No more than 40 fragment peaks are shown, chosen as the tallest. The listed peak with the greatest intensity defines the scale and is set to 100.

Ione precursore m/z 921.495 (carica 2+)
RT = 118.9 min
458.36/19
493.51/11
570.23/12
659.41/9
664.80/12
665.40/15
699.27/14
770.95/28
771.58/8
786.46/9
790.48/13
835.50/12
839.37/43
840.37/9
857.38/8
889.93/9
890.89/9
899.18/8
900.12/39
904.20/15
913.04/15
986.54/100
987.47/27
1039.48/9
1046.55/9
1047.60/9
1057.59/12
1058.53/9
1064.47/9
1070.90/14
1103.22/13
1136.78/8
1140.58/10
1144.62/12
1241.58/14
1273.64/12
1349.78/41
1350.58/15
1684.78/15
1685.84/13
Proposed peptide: (+229.16)-TGTLTTNQMSVCK(+229.16)
How sure: 0.45
Marked peaks: 665.40 = y4+, 570.23 = y8++, 1046.55 = b8+, 786.46 = b6-H2O+

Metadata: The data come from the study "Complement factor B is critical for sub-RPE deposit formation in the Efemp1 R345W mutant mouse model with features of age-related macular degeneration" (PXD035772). Species of origin: Mus musculus. Proteolytic enzyme: trypsin. MS2 spectra: CID, acquired on Orbitrap Fusion Lumos. Fragments were measured at unit resolution, so match them within 0.5 m/z.